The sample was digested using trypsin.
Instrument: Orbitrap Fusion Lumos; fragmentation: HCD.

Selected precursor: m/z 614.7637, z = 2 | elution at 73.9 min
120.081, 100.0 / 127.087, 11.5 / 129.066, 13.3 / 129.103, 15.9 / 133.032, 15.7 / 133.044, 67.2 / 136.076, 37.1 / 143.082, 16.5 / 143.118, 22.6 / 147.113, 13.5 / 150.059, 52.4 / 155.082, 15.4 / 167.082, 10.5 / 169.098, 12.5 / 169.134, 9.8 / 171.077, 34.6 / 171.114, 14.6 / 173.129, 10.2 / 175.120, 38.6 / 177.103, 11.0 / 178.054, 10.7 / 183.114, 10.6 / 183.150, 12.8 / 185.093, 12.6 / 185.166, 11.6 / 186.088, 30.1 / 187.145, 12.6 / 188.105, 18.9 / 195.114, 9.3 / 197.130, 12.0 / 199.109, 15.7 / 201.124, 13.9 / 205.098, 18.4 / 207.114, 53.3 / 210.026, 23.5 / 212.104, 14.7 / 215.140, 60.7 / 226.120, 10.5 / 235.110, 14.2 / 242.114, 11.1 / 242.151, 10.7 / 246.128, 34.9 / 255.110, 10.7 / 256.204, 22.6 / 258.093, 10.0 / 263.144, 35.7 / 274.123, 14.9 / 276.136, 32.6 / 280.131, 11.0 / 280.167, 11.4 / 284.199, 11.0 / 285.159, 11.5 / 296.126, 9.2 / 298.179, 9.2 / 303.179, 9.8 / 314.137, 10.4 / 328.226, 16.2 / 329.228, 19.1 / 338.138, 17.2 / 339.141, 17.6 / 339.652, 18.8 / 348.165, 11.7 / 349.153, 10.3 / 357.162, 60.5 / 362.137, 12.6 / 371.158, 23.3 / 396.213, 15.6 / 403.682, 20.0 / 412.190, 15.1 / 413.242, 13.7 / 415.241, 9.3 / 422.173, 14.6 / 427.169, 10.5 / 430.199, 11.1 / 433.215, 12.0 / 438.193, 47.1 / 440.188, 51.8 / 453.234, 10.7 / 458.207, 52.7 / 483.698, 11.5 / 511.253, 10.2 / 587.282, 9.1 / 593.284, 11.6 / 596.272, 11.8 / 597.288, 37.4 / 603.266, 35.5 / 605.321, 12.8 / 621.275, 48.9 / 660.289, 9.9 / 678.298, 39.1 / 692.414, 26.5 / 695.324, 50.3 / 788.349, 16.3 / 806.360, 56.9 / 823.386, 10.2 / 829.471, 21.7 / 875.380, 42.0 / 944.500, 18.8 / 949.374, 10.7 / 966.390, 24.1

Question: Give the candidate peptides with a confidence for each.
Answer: C[+57.0215]PVTYGQC[+57.0215]LM
Match confidence: 98%

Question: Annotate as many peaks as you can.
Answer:
133.044,a1
357.162,b3
806.360,b7
458.207,b4
150.059,y1
621.275,b5
678.298,b6
136.076,imm Y
263.144,y2
603.266,b5-18
966.390,b8
788.349,b7-18
593.284,a5
280.167,int(PVT-18)
949.374,b8-17
349.153,int(YGQ)
258.093,b2
660.289,b6-18
298.179,int(PVT)

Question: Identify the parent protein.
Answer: Antileukoproteinase (SLPI, P03973), residues 89 to 98.